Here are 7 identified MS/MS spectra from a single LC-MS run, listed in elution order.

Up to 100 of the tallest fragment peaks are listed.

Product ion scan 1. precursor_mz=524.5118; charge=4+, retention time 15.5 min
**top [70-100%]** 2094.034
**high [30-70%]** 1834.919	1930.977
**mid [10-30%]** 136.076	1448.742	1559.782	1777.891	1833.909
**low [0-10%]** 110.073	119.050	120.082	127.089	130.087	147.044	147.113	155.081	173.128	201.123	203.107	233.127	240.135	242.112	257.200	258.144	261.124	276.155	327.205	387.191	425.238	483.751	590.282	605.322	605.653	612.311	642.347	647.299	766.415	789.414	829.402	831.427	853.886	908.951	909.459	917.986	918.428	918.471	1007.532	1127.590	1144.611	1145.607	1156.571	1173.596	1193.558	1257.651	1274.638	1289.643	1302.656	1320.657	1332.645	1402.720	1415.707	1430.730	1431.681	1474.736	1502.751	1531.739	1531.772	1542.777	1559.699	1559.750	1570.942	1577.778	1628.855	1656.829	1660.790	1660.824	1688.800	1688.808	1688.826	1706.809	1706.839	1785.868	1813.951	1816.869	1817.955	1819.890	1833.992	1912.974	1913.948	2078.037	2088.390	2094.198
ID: YPGSIEVRWFRNGQEEK - 99%
Precursor mass error: -4.9 ppm
Ion assignments: 147.113 is y1 +K, 276.155 is y2 +E, 590.282 is y5 +GQE, 1193.558 is y9, 1448.742 is y11 +VR, 1577.778 is y12 +E, 1777.891 is y14 +SI, 1834.919 is y15 +G, 612.311 is y15^3, 483.751 is y16^4 +P, 261.124 is b2 +YP, 647.299 is b6, 1819.890 is b15, 130.087 is y1-NH3, 258.144 is y2-H2O, 387.191 is y3-H2O, 1332.645 is y10-NH3, 1430.730 is y11-H2O, 1559.782 is y12-H2O, 908.951 is y15-H2O^2, 909.459 is y15-NH3^2, 1913.948 is y16-H2O, 233.127 is a2, 242.112 is internal PGS, 120.082 is F immonium, 136.076 is Y immonium

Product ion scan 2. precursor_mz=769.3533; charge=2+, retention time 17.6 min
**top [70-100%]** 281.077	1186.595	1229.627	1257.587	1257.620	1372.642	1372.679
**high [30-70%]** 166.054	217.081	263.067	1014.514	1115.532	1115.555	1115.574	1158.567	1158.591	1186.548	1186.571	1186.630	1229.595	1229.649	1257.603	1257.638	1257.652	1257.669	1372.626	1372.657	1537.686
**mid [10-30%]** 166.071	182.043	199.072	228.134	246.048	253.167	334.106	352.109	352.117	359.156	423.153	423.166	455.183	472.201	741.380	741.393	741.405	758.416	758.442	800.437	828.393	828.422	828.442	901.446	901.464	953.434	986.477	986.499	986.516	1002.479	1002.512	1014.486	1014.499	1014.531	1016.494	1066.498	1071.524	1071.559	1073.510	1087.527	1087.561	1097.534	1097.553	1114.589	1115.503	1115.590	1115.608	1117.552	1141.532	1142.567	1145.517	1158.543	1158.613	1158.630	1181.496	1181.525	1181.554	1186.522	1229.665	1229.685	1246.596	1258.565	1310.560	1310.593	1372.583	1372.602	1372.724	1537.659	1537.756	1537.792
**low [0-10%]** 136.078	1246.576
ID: LNEDLRSWTAADM[+15.9949] - 99%
Precursor mass error: +2.7 ppm
Ion assignments: 166.054 is y1 +M[+15.9949], 281.077 is y2 +D, 352.117 is y3 +A, 423.153 is y4 +A, 1066.498 is y9, 1181.525 is y10 +D, 1310.560 is y11 +E, 228.134 is b2 +LN, 472.201 is b4 +ED, 741.393 is b6 +LR, 828.422 is b7 +S, 1014.499 is b8 +W, 1115.555 is b9 +T, 1186.595 is b10 +A, 1257.620 is b11 +A, 1372.642 is b12 +D, 217.081 is y2-CH4SO, 263.067 is y2-H2O, 334.106 is y3-H2O, 359.156 is y4-CH4SO, 1246.576 is y11-CH4SO, 455.183 is b4-NH3, 1097.534 is b9-H2O, 986.499 is a8, 1158.591 is a10, 1229.627 is a11, 1537.686 is precursor

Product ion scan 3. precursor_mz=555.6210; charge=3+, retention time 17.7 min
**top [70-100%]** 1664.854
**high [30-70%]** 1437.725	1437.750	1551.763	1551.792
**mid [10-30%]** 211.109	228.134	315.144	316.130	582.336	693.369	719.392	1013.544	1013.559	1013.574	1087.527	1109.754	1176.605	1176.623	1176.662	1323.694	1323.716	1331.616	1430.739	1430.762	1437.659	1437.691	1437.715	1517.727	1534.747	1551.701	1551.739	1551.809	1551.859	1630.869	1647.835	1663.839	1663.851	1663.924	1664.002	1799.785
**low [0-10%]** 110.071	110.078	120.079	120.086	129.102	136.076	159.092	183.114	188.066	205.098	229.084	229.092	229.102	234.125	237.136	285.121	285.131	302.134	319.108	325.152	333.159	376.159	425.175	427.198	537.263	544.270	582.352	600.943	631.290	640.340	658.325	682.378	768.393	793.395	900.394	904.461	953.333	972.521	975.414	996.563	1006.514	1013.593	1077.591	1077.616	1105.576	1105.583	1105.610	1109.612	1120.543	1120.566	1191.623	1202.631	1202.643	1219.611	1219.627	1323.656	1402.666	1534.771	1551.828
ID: LNNFYPREAKVQW - 98%
Precursor mass error: -3.5 ppm
Ion assignments: 205.098 is y1 +W, 333.159 is y2 +Q, 1013.559 is y8, 1176.623 is y9 +Y, 1323.694 is y10 +F, 1437.725 is y11 +N, 1551.763 is y12 +N, 228.134 is b2 +LN, 315.144 is y2-H2O, 316.130 is y2-NH3, 1534.747 is y12-NH3, 211.109 is b2-NH3, 325.152 is b3-NH3, 1087.527 is b9-H2O, 544.270 is b9-H2O^2, 1664.854 is precursor, 582.336 is internal PREAK, 120.079 is F immonium, 136.076 is Y immonium, 159.092 is W immonium

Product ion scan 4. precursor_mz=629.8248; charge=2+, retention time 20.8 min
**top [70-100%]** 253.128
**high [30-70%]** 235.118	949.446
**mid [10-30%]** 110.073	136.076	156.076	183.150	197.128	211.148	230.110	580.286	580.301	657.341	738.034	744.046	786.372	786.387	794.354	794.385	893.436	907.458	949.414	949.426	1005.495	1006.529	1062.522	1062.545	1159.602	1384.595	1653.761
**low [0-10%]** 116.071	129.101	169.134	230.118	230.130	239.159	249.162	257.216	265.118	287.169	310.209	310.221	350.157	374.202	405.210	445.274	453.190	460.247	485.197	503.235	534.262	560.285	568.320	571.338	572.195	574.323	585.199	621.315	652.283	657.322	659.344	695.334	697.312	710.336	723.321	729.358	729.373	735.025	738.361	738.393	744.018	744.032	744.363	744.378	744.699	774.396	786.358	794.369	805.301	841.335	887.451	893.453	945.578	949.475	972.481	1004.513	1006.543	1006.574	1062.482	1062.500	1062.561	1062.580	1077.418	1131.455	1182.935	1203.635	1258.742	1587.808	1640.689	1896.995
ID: VPIYEGYALPH - 99%
Precursor mass error: -3.4 ppm
Ion assignments: 156.076 is y1 +H, 253.128 is y2 +P, 657.341 is y6, 786.372 is y7 +E, 949.446 is y8 +Y, 1062.522 is y9 +I, 580.286 is y10^2 +P, 197.128 is b2 +VP, 310.209 is b3 +I, 659.344 is b6 +YEG, 893.436 is b8 +YA, 1006.529 is b9 +L, 235.118 is y2-H2O, 169.134 is a2, 621.315 is precursor-NH3^2, 405.210 is internal GYAL, 110.073 is H immonium, 136.076 is Y immonium

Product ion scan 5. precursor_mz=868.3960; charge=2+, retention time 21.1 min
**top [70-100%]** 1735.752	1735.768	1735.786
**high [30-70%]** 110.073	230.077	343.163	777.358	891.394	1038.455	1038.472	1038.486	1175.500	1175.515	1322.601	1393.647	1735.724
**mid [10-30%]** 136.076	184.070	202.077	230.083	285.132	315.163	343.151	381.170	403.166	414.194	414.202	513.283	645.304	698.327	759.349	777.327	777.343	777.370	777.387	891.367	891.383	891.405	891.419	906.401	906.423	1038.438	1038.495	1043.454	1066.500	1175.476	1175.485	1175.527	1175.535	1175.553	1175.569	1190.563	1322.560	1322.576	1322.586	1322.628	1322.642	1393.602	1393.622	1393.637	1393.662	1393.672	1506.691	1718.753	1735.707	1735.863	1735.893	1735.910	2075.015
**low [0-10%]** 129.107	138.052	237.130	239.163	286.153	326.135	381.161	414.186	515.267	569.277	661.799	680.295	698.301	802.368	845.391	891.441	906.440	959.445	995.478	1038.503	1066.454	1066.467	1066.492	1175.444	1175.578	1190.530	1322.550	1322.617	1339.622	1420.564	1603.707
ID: NDIAFHFNPRFEDGG - 99%
Precursor mass error: +1.4 ppm
Ion assignments: 680.295 is y6, 777.358 is y7 +P, 891.394 is y8 +N, 1038.472 is y9 +F, 1175.527 is y10 +H, 1322.586 is y11 +F, 661.799 is y11^2, 1393.622 is y12 +A, 1506.691 is y13 +I, 230.077 is b2 +ND, 343.163 is b3 +I, 414.202 is b4 +A, 698.327 is b6 +FH, 845.391 is b7 +F, 959.445 is b8 +N, 1603.707 is b13, 802.368 is b13^2, 759.349 is y7-H2O, 326.135 is b3-NH3, 414.194 is b7-H2O^2, 1038.486 is b9-H2O, 315.163 is a3, 1735.786 is precursor, 110.073 is H immonium

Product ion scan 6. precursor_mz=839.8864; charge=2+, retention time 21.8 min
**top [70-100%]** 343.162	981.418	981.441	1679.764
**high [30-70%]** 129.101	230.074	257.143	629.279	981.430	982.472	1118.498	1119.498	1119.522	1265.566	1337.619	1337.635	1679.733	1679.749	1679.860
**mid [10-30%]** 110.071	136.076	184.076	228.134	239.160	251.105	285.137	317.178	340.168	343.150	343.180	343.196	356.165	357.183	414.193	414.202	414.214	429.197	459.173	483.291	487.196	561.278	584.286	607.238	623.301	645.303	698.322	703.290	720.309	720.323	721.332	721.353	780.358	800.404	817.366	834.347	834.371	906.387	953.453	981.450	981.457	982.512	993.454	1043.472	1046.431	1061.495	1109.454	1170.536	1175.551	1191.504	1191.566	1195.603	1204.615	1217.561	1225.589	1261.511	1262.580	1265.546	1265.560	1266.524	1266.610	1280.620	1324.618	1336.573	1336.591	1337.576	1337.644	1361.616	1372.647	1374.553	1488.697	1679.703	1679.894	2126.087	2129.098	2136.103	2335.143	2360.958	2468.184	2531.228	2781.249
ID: NDIAFHFNPRFEDG - 99%
Precursor mass error: +2.8 ppm
Ion assignments: 720.323 is y6, 834.371 is y7 +N, 981.441 is y8 +F, 1118.498 is y9 +H, 1265.566 is y10 +F, 1336.591 is y11 +A, 230.074 is b2 +ND, 343.162 is b3 +I, 414.202 is b4 +A, 698.322 is b6 +FH, 1488.697 is b12, 414.193 is b7-H2O^2, 110.071 is H immonium, 1119.498 is y9 isotope

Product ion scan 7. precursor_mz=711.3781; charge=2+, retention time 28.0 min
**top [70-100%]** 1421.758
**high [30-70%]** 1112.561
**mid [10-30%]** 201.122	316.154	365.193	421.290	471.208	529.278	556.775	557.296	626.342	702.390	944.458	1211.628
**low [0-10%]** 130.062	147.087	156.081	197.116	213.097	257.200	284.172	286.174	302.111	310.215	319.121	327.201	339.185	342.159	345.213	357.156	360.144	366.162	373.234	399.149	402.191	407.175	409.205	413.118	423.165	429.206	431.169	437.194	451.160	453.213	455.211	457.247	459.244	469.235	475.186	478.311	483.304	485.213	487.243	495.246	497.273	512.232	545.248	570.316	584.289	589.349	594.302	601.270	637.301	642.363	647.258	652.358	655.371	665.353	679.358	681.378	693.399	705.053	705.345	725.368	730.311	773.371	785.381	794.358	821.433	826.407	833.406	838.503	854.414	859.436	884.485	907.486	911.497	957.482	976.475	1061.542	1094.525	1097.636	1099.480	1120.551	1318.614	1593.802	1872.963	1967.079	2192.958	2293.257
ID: LPVPAFNVINGGSH - 90%
Precursor mass error: -3.3 ppm
Ion assignments: 156.081 is y1 +H, 357.156 is y4 +GGS, 471.208 is y5 +N, 584.289 is y6 +I, 944.458 is y9 +FNV, 1112.561 is y11 +PA, 556.775 is y11^2, 1211.628 is y12 +V, 310.215 is b3 +LPV, 478.311 is b5 +PA, 838.503 is b8 +FNV, 665.353 is y7-H2O, 1094.525 is y11-H2O, 702.390 is precursor-H2O^2

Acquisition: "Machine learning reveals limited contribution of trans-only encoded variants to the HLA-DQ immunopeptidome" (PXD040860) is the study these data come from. Species: Homo sapiens. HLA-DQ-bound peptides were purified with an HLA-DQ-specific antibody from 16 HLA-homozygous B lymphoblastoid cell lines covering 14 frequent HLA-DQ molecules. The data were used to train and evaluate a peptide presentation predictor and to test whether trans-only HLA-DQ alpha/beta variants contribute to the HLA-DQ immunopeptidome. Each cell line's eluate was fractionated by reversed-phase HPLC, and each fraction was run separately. Recorded for this sample: run type: fraction series; strain: IHW09072; material: HLA-homozygous B lymphoblastoid cells; medium: RPMI with 15% fetal bovine serum and sodium pyruvate; extract: HLA-DQ-bound peptides (SPVL3 antibody affinity eluate); fraction: RP-HPLC fraction 22. Digestion protocol: none (no protease). Recorded on TripleTOF 5600.